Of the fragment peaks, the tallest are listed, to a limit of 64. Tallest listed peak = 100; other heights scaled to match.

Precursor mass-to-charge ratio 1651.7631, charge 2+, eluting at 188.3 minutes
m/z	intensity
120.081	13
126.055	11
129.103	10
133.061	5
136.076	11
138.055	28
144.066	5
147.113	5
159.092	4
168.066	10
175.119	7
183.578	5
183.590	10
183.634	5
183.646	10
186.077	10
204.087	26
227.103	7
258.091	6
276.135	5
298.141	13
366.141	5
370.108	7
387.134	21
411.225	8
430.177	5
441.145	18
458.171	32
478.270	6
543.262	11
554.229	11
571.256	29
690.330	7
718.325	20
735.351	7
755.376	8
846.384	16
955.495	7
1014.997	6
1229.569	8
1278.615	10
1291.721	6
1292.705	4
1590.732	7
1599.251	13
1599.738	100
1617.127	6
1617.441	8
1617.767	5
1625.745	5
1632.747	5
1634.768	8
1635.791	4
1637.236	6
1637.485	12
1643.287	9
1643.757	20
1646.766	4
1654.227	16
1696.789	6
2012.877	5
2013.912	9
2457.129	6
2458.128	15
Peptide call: C[+57.0215]PEALFQPSFLGMESC[+57.0215]GIH[+57.0215]ETVYNSIMK
Confidence in the match: outside chance, 35%
Other candidates: C[+57.0215]PEALFQPSFLGMESC[+57.0215]GIHE[+57.0215]TVYNSIMK [outside chance, 5%]
Same sequence; the site is what is uncertain.
Measured neutral mass: 3301.512 Da
Peak annotations for the leading candidate:
y1: 147.113
y4: 478.270
y6: 755.376
y8: 955.495
y10: 1278.615
y17: 2012.877
y21: 2457.129
b2: 258.091
b3: 387.134
b4: 458.171
b5: 571.256
b6: 718.325
b7: 846.384
y1-H2O: 129.103
y13-H2O: 1590.732
a4: 430.177
a5: 543.262
a6: 690.330
internal-PEA: 298.141
internal-PEAL: 411.225
Imm-F: 120.081
Imm-Y: 136.076
y21 13C: 2458.128

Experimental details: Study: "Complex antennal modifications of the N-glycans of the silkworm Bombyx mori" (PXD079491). The origin of the sample is Bombyx mori. Sample conditions: extract: HILIC glycopeptide enrichment, trypsin in-solution digest. The proteins were cleaved with trypsin. How were the spectra acquired? On Q Exactive HF, using HCD.